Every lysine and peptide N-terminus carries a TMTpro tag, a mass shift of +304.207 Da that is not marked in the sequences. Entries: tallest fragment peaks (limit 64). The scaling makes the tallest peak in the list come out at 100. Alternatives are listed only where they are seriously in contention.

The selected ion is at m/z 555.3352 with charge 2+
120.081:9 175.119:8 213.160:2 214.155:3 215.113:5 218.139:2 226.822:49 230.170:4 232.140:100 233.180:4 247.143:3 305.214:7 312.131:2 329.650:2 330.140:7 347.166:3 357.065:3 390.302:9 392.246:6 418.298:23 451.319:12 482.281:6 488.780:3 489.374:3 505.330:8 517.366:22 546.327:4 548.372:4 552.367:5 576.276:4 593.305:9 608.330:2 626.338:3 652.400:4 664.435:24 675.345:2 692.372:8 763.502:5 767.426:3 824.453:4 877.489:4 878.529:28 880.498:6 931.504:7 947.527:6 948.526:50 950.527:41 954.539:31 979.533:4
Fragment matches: 175.119: y1 | 232.140: y2 | 347.166: y3 | 593.305: y5 | 692.372: y6 | 418.298: b1 | 517.366: b2 | 664.435: b3 | 763.502: b4 | 878.529: b5 | 215.113: y2-NH3 | 330.140: y3-NH3 | 576.276: y5-NH3 | 675.345: y6-NH3 | 390.302: a1 | 489.374: a2 | 546.327: p-H2O^2+ | 247.143: VF internal | 120.081: Imm-F | 305.214: intact tag
Leading candidate: LVFVDGR, firm, 99%
Elemental formula: C45[13C]7H85N11[15N]2O13; Calculated mass: 1108.6565 Da; Mass error: -0.6 ppm; Backbone bonds with an ion: 6 of 6; Precursor neutral mass: 1108.656 Da; Stretches of unproven order: none

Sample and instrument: Digested with trypsin. The mass spectrometer used for acquisition was Orbitrap Fusion Lumos.